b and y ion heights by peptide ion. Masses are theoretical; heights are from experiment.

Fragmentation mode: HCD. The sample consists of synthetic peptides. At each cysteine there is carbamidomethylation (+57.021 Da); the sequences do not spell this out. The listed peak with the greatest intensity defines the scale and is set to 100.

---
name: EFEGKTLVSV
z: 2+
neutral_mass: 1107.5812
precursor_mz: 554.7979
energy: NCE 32
mz: [118.086, 205.118, 277.118, 304.187, 406.161, 591.277, 646.413, 692.325, 703.435, 805.409, 832.477, 904.477, 991.509]
intensity: [29, 100, 10, 3, 1, 3, 2, 5, 14, 6, 13, 5, 1]
annotation: ["y1", "y2", "b2", "y3", "b3", "b5", "y6", "b6", "y7", "b7", "y8", "b8", "b9"]

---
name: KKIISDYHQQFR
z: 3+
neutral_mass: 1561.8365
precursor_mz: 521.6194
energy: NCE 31
mz: [129.102, 175.119, 242.186, 257.197, 322.187, 358.185, 370.281, 439.717, 450.246, 483.365, 493.277, 497.230, 540.747, 578.305, 597.289, 621.336, 653.831, 685.424, 694.870, 715.363, 717.878, 848.488, 878.427, 985.547, 993.454, 1080.486, 1193.570, 1306.654]
intensity: [77, 8, 3, 19, 7, 35, 11, 99, 21, 5, 10, 8, 51, 59, 68, 2, 100, 26, 2, 18, 71, 4, 9, 2, 5, 23, 9, 1]
annotation: ["b2^2+", "y1", "b4^2+", "b2", "y2", "y5^2+", "b3", "y6^2+", "y3", "b4", "b8^2+", "y7^2+", "y8^2+", "y4", "y9^2+", "b10^2+", "y10^2+", "b6", "b11^2+", "y5", "y11^2+", "b7", "y6", "b8", "y7", "y8", "y9", "y10"]

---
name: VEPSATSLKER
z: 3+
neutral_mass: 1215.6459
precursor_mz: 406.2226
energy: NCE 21
mz: [175.119, 229.118, 402.732, 446.248, 494.775, 559.296, 632.373, 733.420, 804.457, 891.489]
intensity: [1, 16, 2, 5, 100, 2, 2, 2, 2, 2]
annotation: ["y1", "b2", "y7^2+", "y8^2+", "y9^2+", "y10^2+", "y5", "y6", "y7", "y8"]

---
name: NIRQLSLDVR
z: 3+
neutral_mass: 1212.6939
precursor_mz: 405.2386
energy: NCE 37
mz: [175.119, 228.134, 274.187, 384.235, 389.214, 493.791, 502.298, 512.294, 589.330, 625.378, 702.414, 712.410]
intensity: [21, 2, 100, 13, 16, 2, 7, 12, 11, 3, 1, 2]
annotation: ["y1", "b2", "y2", "b3", "y3", "y8^2+", "y4", "b4", "y5", "b5", "y6", "b6"]

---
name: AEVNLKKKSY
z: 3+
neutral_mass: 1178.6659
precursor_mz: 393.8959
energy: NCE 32
mz: [182.081, 201.087, 269.113, 300.155, 327.203, 383.745, 397.208, 414.198, 440.766, 490.300, 525.303, 554.822, 653.398, 766.482, 880.525]
intensity: [59, 51, 50, 2, 12, 23, 54, 2, 87, 100, 72, 45, 79, 42, 33]
annotation: ["y1", "b2", "y2", "b3", "y5^2+", "y6^2+", "y3", "b4", "y7^2+", "y8^2+", "y4", "y9^2+", "y5", "y6", "y7"]

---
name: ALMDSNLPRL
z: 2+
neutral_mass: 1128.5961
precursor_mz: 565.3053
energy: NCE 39
mz: [132.102, 185.128, 288.203, 350.211, 385.256, 498.340, 612.383, 699.415, 814.442, 945.482, 1058.566]
intensity: [3, 40, 5, 3, 50, 17, 17, 100, 95, 93, 1]
annotation: ["y1", "b2", "y2", "y6^2+", "y3", "y4", "y5", "y6", "y7", "y8", "y9"]

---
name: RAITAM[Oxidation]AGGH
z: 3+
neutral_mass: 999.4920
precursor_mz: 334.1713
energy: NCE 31
mz: [156.077, 213.098, 228.146, 244.600, 270.120, 341.157, 341.230, 394.708, 442.277, 488.192, 513.314, 559.229, 660.350]
intensity: [100, 39, 27, 3, 47, 59, 47, 2, 48, 12, 78, 3, 2]
annotation: ["y1", "y2", "b2", "y5^2+", "y3", "y4", "b3", "b8^2+", "b4", "y5", "b5", "y6", "b6"]

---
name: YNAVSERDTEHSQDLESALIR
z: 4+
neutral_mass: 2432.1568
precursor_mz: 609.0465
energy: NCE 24
mz: [175.119, 201.147, 278.114, 280.182, 288.203, 349.151, 401.287, 472.324, 544.901, 559.356, 582.596, 625.610, 633.645, 634.833, 662.656, 678.300, 688.399, 695.678, 719.357, 749.878, 757.372, 801.483, 816.848, 873.390, 916.510, 937.911, 981.427, 993.480, 1044.568]
intensity: [3, 1, 26, 4, 6, 7, 13, 8, 5, 29, 1, 4, 2, 1, 20, 4, 15, 26, 100, 1, 57, 2, 13, 9, 3, 6, 1, 1, 1]
annotation: ["y1", "y3^2+", "b2", "y5^2+", "y2", "b3", "y3", "y4", "b14^3+", "y5", "b15^3+", "b16^3+", "y16^3+", "y11^2+", "y17^3+", "b18^3+", "y6", "y18^3+", "y19^3+", "y13^2+", "y20^3+", "y7", "b14^2+", "b15^2+", "y8", "b16^2+", "b17^2+", "y17^2+", "y9"]

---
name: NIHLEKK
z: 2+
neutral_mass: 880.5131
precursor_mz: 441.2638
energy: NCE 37
mz: [147.113, 228.134, 275.208, 327.700, 365.193, 384.242, 404.250, 478.277, 517.334, 607.320, 654.393, 767.477]
intensity: [79, 9, 67, 59, 87, 11, 44, 21, 66, 11, 100, 2]
annotation: ["y1", "b2", "y2", "y5^2+", "b3", "y6^2+", "y3", "b4", "y4", "b5", "y5", "y6"]

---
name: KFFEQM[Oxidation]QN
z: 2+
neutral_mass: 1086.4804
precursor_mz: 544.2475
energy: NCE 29
mz: [133.061, 261.119, 276.171, 340.674, 408.155, 414.191, 423.239, 478.221, 536.213, 552.282, 665.256, 680.340, 812.324, 827.376, 955.434]
intensity: [100, 38, 31, 15, 33, 43, 54, 5, 13, 36, 4, 48, 5, 50, 36]
annotation: ["y1", "y2", "b2", "b5^2+", "y3", "b6^2+", "b3", "b7^2+", "y4", "b4", "y5", "b5", "y6", "b6", "b7"]

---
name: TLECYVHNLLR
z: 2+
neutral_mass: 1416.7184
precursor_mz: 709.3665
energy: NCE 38
mz: [175.119, 215.139, 288.203, 326.698, 344.182, 376.232, 401.287, 457.764, 504.212, 515.330, 537.779, 602.301, 652.389, 658.843, 667.276, 751.457, 903.403, 914.521, 1017.446, 1074.551, 1203.594, 1316.678]
intensity: [37, 62, 11, 15, 15, 4, 14, 4, 4, 44, 12, 5, 100, 3, 2, 56, 1, 51, 2, 54, 56, 2]
annotation: ["y1", "b2", "y2", "y5^2+", "b3", "y6^2+", "y3", "y7^2+", "b4", "y4", "y8^2+", "y9^2+", "y5", "y10^2+", "b5", "y6", "b7", "y7", "b8", "y8", "y9", "y10"]

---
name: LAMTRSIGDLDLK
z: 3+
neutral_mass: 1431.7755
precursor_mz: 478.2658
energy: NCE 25
mz: [147.113, 185.128, 260.197, 488.308, 508.790, 559.314, 587.300, 624.834, 660.356, 1173.593]
intensity: [4, 15, 16, 4, 1, 13, 1, 100, 79, 1]
annotation: ["y1", "b2", "y2", "y4", "y9^2+", "y10^2+", "b11^2+", "y11^2+", "y6", "b11"]

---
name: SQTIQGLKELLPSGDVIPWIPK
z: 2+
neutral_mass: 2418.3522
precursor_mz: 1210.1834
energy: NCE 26
mz: [244.166, 357.250, 430.230, 558.288, 640.382, 728.394, 753.466, 833.954, 852.534, 890.496, 985.531, 995.572, 1032.062, 1088.604, 1098.615, 1102.638, 1208.667, 1211.699, 1321.751, 1434.836, 1563.878, 1567.833, 1666.901, 1691.973, 1779.985, 1862.079]
intensity: [43, 8, 5, 5, 80, 12, 5, 20, 12, 18, 12, 10, 15, 45, 22, 5, 83, 100, 25, 8, 18, 12, 8, 15, 98, 12]
annotation: ["y2", "y3", "b4", "b5", "y5", "b7", "y6", "b16^2+", "y7", "b17^2+", "b9", "y18^2+", "b19^2+", "b20^2+", "b10", "y20^2+", "y11", "b11", "y12", "y13", "y14", "b15", "b16", "y15", "b17", "y17"]

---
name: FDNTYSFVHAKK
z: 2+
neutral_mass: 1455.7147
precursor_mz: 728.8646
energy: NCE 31
mz: [147.113, 263.103, 275.208, 346.245, 377.146, 478.193, 483.304, 490.272, 540.795, 582.372, 597.817, 641.257, 655.330, 816.473, 979.536, 1080.584, 1111.484, 1182.521, 1194.627, 1309.654]
intensity: [34, 43, 24, 30, 25, 23, 58, 9, 13, 23, 33, 3, 35, 100, 90, 32, 6, 10, 24, 12]
annotation: ["y1", "b2", "y2", "y3", "b3", "b4", "y4", "y8^2+", "y9^2+", "y5", "y10^2+", "b5", "y11^2+", "y7", "y8", "y9", "b9", "b10", "y10", "y11"]